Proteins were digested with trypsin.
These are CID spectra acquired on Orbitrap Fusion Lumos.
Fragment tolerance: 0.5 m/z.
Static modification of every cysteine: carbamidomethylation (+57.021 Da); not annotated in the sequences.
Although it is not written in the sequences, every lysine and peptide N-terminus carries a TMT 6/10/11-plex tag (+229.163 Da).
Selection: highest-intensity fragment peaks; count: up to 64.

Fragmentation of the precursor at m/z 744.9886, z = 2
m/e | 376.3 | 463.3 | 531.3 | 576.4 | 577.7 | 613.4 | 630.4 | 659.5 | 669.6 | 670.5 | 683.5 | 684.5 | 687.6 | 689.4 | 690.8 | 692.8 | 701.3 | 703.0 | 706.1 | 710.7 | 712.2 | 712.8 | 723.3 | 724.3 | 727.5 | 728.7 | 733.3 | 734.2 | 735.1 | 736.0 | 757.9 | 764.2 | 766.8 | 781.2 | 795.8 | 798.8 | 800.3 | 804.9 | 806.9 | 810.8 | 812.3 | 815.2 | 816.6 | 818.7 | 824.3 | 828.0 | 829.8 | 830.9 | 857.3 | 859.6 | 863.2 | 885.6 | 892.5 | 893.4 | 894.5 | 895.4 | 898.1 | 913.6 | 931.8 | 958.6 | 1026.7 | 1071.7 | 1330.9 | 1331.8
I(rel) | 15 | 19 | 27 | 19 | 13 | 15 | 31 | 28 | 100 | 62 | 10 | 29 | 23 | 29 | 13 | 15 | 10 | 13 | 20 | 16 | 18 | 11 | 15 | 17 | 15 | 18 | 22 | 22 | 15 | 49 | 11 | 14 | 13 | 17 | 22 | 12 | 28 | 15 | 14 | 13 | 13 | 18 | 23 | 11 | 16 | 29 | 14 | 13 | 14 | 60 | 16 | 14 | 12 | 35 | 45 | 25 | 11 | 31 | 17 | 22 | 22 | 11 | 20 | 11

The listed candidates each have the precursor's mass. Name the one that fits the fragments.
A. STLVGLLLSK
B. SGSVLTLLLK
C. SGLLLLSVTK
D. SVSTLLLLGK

A.

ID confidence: 0.99
Peak annotations: 376.3: y1, 463.3: y2, 576.4: y3, 689.4: y4, 859.6: y6, 958.6: y7, 1071.7: y8, 531.3: b3, 630.4: b4, 913.6: b7, 1026.7: b8, 885.6: a7, 736.0: p-H2O++